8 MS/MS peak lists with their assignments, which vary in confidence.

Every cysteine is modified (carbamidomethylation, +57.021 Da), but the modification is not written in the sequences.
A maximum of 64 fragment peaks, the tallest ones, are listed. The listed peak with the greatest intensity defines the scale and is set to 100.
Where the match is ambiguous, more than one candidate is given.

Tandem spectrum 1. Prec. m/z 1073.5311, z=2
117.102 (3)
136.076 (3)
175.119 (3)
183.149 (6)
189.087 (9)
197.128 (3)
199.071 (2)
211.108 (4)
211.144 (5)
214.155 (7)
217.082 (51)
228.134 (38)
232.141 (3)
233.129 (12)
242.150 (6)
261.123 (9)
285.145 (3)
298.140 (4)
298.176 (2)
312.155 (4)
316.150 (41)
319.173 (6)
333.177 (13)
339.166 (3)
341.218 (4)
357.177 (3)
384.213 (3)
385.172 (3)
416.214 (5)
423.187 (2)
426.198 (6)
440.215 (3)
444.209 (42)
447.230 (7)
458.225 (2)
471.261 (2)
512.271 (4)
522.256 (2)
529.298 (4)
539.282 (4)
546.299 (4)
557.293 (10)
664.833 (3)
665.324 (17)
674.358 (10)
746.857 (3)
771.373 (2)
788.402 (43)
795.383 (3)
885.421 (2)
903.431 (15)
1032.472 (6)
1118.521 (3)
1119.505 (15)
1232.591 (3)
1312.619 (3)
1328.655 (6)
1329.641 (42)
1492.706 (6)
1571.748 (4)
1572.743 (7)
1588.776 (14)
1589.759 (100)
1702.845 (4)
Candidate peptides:
  SEVQIPYPLSEN(+0.98)NQVQSGR (near certain, 99%)
What each peak is: imm. Y 136.076, y1 175.119, internal IP-28 183.149, a2 189.087, b2-18 199.071, internal IP 211.144, internal QI-28 214.155, b2 217.082, internal VQ 228.134, y2 232.141, internal PY-28 233.129, internal QI 242.150, internal PY 261.123, b3-18 298.140, internal PLS 298.176, b3 316.150, y3 319.173, internal EVQ-18 339.166, internal VQI 341.218, internal EVQ 357.177, a4 416.214, b4-18 426.198, b4 444.209, y4 447.230, internal IPYP 471.261, a5 529.298, b5-18 539.282, y5 546.299, b5 557.293, y12^2 665.324, y6 674.358, y13^2 746.857, y7-17 771.373, y7 788.402, y14^2 795.383, y8-18 885.421, y8 903.431, y9 1032.472, y10 1119.505, y11 1232.591, y12-17 1312.619, y12 1329.641, y13 1492.706, y14-18 1571.748, y14-17 1572.743, y14 1589.759, y15 1702.845

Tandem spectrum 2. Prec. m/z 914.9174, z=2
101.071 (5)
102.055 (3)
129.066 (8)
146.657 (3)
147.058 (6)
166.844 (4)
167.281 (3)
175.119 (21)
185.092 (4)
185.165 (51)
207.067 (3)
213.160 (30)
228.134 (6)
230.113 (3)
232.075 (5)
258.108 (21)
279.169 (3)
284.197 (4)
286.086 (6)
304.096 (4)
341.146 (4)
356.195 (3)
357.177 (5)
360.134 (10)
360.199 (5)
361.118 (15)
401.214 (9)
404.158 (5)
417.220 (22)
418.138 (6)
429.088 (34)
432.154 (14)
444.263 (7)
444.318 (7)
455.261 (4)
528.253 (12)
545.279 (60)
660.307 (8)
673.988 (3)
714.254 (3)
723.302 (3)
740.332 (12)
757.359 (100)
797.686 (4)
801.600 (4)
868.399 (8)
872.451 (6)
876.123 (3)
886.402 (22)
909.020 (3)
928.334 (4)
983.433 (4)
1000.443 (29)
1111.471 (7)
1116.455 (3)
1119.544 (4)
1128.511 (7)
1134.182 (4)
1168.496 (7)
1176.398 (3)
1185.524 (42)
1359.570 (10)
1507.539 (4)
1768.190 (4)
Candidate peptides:
  (+43.01)-LVAGEMGQNEPDQGGQR (near certain, 99%)
What each peak is: imm. Q 101.071, imm. E 102.055, internal AG 129.066, y1 175.119, internal VAG 228.134, internal AGE 258.108, internal NEP 341.146, internal VAGE 357.177, y3 360.199, y4 417.220, y5-17 528.253, y5 545.279, y6 660.307, y13^2 723.302, y7-17 740.332, y7 757.359, y8 886.402, y9 1000.443, y10-17 1111.471, y10 1128.511, y11-17 1168.496, y11 1185.524

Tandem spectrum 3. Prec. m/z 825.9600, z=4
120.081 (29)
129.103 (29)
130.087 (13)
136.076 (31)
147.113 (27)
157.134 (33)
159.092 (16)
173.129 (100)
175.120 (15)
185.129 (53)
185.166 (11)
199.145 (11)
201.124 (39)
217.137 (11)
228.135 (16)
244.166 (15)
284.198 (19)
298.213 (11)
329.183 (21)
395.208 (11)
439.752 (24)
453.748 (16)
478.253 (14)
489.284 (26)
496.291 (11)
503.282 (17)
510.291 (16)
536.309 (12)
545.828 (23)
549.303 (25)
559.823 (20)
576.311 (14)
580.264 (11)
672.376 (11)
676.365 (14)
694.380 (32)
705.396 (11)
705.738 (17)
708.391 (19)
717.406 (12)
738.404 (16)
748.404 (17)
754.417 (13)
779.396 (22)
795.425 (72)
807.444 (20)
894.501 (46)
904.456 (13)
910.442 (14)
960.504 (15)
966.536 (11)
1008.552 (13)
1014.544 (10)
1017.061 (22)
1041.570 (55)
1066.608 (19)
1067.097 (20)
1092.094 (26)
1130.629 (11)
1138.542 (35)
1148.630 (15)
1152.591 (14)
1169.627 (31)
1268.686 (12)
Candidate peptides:
  MREYKVVVLGSGGVGKSALTVQFVTGTFIEK (very likely, 90%)
What each peak is: imm. F 120.081, y1-18 129.103, y1-17 130.087, imm. Y 136.076, y1 147.113, internal AL-28 157.134, internal TV-28 173.129, internal AL 185.129, internal VV 199.145, internal TV 201.124, internal VQ 228.135, internal VVV 298.213, internal TVQ 329.183, b6-18^2 395.208, b7^2 453.748, b8^2 503.282, y4 536.309, b9^2 559.823, y10-18^2 576.311, b4 580.264, y6-18 676.365, y6 694.380, b14^2 738.404, y7 795.425, y8 894.501, b19^2 966.536, b20-17^2 1008.552, b20^2 1017.061, y9 1041.570, b21^2 1066.608, y22^2 1092.094, b22^2 1130.629, y23^2 1148.630, y10-17 1152.591, y10 1169.627, y11 1268.686

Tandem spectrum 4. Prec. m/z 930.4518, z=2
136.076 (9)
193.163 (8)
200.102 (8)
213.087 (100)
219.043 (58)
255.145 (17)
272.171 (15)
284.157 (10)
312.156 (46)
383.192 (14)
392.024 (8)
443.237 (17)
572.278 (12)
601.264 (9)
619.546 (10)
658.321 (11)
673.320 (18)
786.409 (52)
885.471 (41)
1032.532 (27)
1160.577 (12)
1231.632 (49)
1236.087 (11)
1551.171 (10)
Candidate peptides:
  CGVPDVAQFVLTEGNPR selected as M+1 (toss-up, 60%)
  CGVPDVAQ(+0.98)FVLTEGNPR (long shot, 30%)
What each peak is (top candidate): internal AQ 200.102, internal PD 213.087, y2-17 255.145, y2 272.171, internal VPD 312.156, internal PDVA 383.192, y4 443.237, y5 572.278, internal PDVAQF 658.321, y6 673.320, y7 786.409, y8 885.471, y9 1032.532, y10 1160.577, y11 1231.632

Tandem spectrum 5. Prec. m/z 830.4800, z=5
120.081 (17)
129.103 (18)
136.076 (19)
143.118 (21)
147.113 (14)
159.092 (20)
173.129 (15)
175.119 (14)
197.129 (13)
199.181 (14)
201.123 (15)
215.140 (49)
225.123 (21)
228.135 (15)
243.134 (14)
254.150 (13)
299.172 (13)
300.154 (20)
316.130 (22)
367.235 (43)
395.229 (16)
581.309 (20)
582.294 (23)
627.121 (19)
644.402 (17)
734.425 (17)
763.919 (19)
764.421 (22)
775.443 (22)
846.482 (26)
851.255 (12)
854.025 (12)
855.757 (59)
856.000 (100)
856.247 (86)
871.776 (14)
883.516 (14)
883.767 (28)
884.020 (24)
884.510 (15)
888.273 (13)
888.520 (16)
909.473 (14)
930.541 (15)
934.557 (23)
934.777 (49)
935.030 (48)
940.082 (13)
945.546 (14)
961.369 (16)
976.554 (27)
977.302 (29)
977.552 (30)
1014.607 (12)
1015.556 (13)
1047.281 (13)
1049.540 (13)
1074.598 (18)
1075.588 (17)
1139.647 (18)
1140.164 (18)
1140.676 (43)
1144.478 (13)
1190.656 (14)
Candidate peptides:
  ELGIWEPLAVKLQTYKTAVETAVLLLRIDDIVSGHKK selected as M+1 (toss-up, 60%)
What each peak is: y1-18 129.103, imm. Y 136.076, y1 147.113, imm. W 159.092, a2 215.140, b2-18 225.123, b2 243.134, b3 300.154, b4-18 395.229, b5-18 581.309, y8 883.516, y17-18^2 930.541, b17-17^2 977.552, y21^2 1139.647, y31^3 1140.676

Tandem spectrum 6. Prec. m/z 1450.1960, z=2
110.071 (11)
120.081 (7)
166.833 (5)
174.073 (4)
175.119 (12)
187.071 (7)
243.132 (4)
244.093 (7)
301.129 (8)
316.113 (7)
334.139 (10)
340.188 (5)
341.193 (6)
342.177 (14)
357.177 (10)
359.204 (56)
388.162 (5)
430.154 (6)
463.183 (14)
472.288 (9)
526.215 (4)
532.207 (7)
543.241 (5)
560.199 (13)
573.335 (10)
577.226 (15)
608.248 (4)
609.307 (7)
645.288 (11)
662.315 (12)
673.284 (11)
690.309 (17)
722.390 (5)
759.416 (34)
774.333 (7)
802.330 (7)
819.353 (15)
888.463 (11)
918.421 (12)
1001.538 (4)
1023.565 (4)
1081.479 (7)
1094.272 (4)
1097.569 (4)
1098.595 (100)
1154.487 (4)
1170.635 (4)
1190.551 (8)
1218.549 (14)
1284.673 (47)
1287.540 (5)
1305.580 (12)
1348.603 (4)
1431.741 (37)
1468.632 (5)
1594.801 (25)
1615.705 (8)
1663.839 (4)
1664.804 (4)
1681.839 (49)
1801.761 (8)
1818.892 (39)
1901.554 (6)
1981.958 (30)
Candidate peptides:
  FGEENIEVYHSYFWPLEWTIPSR (near certain, 99%)
What each peak is: imm. H 110.071, imm. F 120.081, y1 175.119, internal GE 187.071, internal IE 243.132, internal EN 244.093, internal YH 301.129, internal GEE 316.113, b3 334.139, internal PLE 340.188, y3-18 341.193, y3-17 342.177, internal ENI 357.177, y3 359.204, internal YHS 388.162, internal GEEN 430.154, b4 463.183, y4 472.288, b5-17 560.199, y5 573.335, b5 577.226, a6 662.315, b6-17 673.284, b6 690.309, y6 759.416, b7-17 802.330, b7 819.353, y7 888.463, b8 918.421, y8 1001.538, b9 1081.479, y9 1098.595, a10 1190.551, b10 1218.549, y10 1284.673, b11 1305.580, y11 1431.741, b12 1468.632, y12 1594.801, b13 1615.705, y13-18 1663.839, y13-17 1664.804, y13 1681.839, y14 1818.892, y15 1981.958

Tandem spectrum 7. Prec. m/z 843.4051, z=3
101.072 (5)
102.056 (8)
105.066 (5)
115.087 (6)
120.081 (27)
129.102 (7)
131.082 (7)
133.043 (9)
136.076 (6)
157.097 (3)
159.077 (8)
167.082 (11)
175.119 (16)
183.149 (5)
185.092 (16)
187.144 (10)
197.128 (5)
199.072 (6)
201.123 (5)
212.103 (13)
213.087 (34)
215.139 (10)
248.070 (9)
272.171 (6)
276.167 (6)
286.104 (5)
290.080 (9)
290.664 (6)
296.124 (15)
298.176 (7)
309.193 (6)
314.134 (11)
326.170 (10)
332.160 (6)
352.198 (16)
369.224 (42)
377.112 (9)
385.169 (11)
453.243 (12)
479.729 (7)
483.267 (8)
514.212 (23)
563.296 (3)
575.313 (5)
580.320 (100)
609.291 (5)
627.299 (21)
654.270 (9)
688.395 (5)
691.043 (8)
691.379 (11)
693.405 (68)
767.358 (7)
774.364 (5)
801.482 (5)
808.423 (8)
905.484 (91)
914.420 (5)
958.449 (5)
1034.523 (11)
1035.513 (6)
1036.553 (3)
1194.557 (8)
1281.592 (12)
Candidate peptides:
  GTPSEAEIFTTLSCEPDIPNPPR (near certain, 99%)
What each peak is: imm. E 102.056, imm. F 120.081, a2 131.082, imm. C(cam) 133.043, internal PS-28 157.097, b2 159.077, internal PS-18 167.082, y1 175.119, internal PS 185.092, internal TL-28 187.144, internal TL-18 197.128, internal LS 201.123, internal PN 212.103, internal PD 213.087, internal TL 215.139, internal SC 248.070, y2 272.171, internal CE 290.080, y5^2 290.664, internal PSE-18 296.124, internal PSE 314.134, internal PDI 326.170, y3-17 352.198, y3 369.224, internal SCE 377.112, internal PSEA 385.169, y8^2 453.243, y4 483.267, internal PSEAE 514.212, y5-17 563.296, y5 580.320, internal PSEAEI 627.299, b7-18 654.270, y6 693.405, b8-18 767.358, y7 808.423, y8 905.484, b9-18 914.420, y9 1034.523, y10 1194.557, y11 1281.592

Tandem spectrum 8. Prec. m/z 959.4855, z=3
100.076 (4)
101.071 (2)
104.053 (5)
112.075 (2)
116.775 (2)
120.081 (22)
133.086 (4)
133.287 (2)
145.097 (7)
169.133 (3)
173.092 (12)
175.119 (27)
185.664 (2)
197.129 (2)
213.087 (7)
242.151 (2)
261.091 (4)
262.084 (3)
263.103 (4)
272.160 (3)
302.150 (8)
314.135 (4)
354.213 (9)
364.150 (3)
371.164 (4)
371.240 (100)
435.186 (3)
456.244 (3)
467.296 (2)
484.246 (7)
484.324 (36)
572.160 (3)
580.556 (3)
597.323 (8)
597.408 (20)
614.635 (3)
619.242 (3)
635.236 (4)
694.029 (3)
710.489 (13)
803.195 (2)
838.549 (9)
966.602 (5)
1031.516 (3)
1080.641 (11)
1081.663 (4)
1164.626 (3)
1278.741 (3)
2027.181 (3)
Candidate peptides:
  ATFDPDTGLLMEIMNM(+15.99)NQQLLLPVR (toss-up, 40%)
  ATFDPDTGLLMEIM(+15.99)NMNQQLLLPVR (long shot, 35%)
  ATFDPDTGLLM(+15.99)EIMNMNQQLLLPVR (long shot, 20%)
What each peak is (top candidate): imm. Q 101.071, imm. M 104.053, imm. F 120.081, a2 145.097, internal PV-28 169.133, b2 173.092, y1 175.119, internal PV 197.129, internal DP 213.087, internal QL 242.151, internal ME 261.091, internal NM(+15.99) 262.084, internal FD 263.103, internal TGL 272.160, b3-18 302.150, internal PDT 314.135, y3-17 354.213, internal TFD 364.150, internal NQQ 371.164, y3 371.240, b4 435.186, y4-17 467.296, y4 484.324, internal PDTGLL 597.323, y5 597.408, y6 710.489, y7 838.549, y8 966.602, y9 1080.641

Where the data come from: Species sampled: Homo sapiens. Proteins were cut into peptides with trypsin. Spectra were acquired by HCD fragmentation.